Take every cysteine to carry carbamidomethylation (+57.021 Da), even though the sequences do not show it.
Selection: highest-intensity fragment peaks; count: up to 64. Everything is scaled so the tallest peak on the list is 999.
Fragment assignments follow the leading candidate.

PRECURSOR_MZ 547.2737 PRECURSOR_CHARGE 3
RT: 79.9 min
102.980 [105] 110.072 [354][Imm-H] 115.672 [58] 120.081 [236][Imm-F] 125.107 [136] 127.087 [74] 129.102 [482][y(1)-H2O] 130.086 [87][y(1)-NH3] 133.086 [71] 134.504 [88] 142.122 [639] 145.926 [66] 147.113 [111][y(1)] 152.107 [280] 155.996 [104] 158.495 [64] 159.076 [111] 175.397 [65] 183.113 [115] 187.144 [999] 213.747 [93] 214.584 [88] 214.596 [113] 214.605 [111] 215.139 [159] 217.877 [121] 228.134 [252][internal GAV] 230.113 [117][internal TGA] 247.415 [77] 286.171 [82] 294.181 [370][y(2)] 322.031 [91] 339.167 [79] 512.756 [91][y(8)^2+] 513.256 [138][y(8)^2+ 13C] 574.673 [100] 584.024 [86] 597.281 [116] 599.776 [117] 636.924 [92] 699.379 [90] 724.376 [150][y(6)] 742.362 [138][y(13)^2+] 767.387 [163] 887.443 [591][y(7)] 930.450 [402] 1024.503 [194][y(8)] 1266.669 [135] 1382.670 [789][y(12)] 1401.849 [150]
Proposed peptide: [Acetyl]-LTGAVMHYGNMKFK as its M+1 isotope
ID confidence: uncertain, 45%
Could also be: LTGAVMHYGN[Deamidated]MK[Acetyl]FK (outside chance, 5%); something unlisted (uncertain, 50%)
Precursor neutral mass: 1638.799 Da (M+1 peak)

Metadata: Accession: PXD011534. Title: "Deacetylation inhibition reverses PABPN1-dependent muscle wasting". The biological material was derived from Mus musculus. Sample conditions: genotype: PABPN1 knockdown (shRNA); extract: acetyl-lysine peptide enrichment. Protease used: trypsin. Measured on Q Exactive.